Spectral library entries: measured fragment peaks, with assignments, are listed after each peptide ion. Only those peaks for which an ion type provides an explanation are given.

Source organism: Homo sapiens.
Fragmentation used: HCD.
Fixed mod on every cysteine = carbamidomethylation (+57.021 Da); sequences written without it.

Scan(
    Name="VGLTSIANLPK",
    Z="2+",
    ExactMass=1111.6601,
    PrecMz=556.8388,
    mz_array=[129.102, 130.086, 143.118, 147.112, 157.097, 171.112, 173.129, 183.149, 187.143, 197.129, 200.139, 201.123, 211.143, 215.139, 226.155, 228.134, 244.165, 254.149, 270.181, 272.161, 299.171, 353.219, 357.249, 371.232, 386.202, 454.267, 469.786, 471.291, 498.295, 542.330, 547.827, 655.413, 742.445, 843.492, 956.572, 1013.597],
    intensity_array=[383, 114, 137, 223, 444, 154, 107, 210, 98, 109, 119, 51, 158, 163, 107, 49, 797, 107, 220, 174, 135, 50, 101, 42, 49, 46, 91, 124, 129, 466, 99, 288, 851, 1000, 138, 595],
    ion=["a2", "y1-NH3", "internal GL-CO", "y1", "b2", "internal GL", "internal SI-CO", "internal LP-CO", "internal LT-CO", "internal LT-H2O", "internal NL-CO", "internal SI", "internal LP", "internal LT", "y2-H2O", "internal NL", "y2", "internal GLT-H2O", "b3", "internal GLT", "internal IAN", "b4-H2O", "y3", "b4", "internal SIAN", "y4-NH3", "y9-H2O²⁺", "y4", "y10-H2O²⁺", "y5", "precursor-H2O²⁺", "y6", "y7", "y8", "y9", "y10"]
)
Confidence: 99%

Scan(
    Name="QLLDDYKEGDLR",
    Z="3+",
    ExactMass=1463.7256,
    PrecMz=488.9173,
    mz_array=[136.076, 175.119, 201.123, 214.155, 224.139, 225.123, 229.118, 242.149, 271.176, 288.203, 292.166, 337.223, 338.207, 344.146, 350.683, 359.198, 403.231, 430.194, 440.729, 452.251, 460.252, 482.912, 494.243, 498.243, 546.753, 555.756, 567.277, 571.282, 580.268, 589.294, 612.299, 668.840, 717.389, 730.340, 880.454, 995.476],
    intensity_array=[167, 105, 43, 102, 107, 31, 63, 26, 26, 1000, 78, 44, 25, 99, 30, 107, 24, 52, 269, 99, 204, 167, 28, 125, 36, 308, 343, 52, 59, 573, 225, 23, 148, 66, 36, 30],
    ion=["imm. Y", "y1", "internal LD-CO", "a2", "b2-H2O", "b2-NH3", "internal LD", "b2", "y2-NH3", "y2", "internal YK", "b3-H2O", "b3-NH3", "internal LDD", "y6-NH3²⁺", "y6²⁺", "y3", "internal KEGD", "y7²⁺", "b4-H2O", "y4", "precursor-H2O³⁺", "b8-H2O²⁺", "y8²⁺", "y9-H2O²⁺", "y9²⁺", "b5-H2O", "y5-H2O", "b10-H2O²⁺", "y5", "y10²⁺", "y11²⁺", "y6", "b6-H2O", "y7", "y8"]
)
Confidence: 99%